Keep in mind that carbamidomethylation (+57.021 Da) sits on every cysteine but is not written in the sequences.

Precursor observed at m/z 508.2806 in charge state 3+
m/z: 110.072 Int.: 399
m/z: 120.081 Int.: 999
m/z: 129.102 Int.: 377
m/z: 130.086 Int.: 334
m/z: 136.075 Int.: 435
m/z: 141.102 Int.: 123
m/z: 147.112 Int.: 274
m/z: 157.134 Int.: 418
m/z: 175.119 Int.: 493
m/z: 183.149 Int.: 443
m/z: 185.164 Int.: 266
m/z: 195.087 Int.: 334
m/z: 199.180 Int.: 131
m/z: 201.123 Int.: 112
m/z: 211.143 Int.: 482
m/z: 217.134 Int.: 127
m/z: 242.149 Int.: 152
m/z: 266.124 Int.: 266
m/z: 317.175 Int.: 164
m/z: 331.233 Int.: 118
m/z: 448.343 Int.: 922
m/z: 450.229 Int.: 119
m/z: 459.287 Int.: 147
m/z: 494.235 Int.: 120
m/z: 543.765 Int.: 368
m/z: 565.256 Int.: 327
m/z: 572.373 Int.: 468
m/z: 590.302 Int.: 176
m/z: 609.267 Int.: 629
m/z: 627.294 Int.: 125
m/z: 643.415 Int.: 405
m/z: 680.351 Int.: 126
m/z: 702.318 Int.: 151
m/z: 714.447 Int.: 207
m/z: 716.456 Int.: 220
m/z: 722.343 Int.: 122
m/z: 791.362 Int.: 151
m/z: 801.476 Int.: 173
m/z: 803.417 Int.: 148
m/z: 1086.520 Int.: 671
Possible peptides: {"GHALDDLSAALQLAK": "near certain, 99%"}
Mods: none | Chemical formula: C66H111N19O22 | Calculated monoisotopic mass: 1521.8151 Da | Cleavages seen: 11 of 14 | Measured neutral mass: 1521.820 Da | Order taken from the database: G1-H2, L4-D5, L13-A14
Fragment annotation:
- 609.267: b6
- 572.373: y5
- 643.415: y6
- 110.072: imm. H
- 129.102: y1-H2O
- 130.086: y1-NH3
- 195.087: b2
- 147.112: y1
- 266.124: b3
- 714.447: y7
- 801.476: y8
- 791.362: b8-H2O
- 459.287: y4
- 680.351: b14-NH3++
- 722.343: b7
- 494.235: b5
- 331.233: y3
- 201.123: y2-NH3

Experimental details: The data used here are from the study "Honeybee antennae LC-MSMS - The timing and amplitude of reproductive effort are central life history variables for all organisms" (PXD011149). The sample was prepared from Apis mellifera. Proteolytic enzyme: trypsin. The measurements were made on Q Exactive.